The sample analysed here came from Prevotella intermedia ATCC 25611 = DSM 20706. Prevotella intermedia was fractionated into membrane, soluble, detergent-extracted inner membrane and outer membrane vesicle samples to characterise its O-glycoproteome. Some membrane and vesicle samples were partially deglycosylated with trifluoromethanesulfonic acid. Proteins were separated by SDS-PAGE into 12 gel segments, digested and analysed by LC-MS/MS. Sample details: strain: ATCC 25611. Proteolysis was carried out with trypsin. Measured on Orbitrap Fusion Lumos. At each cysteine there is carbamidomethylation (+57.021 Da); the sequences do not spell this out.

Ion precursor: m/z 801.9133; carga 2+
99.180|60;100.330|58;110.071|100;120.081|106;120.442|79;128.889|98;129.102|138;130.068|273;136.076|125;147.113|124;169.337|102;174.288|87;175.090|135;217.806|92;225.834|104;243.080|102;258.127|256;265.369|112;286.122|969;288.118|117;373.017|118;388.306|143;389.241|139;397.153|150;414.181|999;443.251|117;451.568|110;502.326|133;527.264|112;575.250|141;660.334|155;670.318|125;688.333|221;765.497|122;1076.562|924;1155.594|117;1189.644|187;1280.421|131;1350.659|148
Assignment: (+26.02)-MQQIPSFNELIEK
Match confidence: 0.80
Competing matches: another sequence or form (0.20)
Peak assignments: 120.08 imm(F) | 129.10 y1-H2O | 130.07 a1 | 147.11 y1 | 258.13 a2 | 286.12 b2 | 389.24 y3 | 397.15 b3-NH3 | 414.18 b3 | 502.33 y4 | 527.26 b4 | 575.25 int(PSFNE) | 688.33 int(PSFNEL) | 1076.56 y9 | 1189.64 y10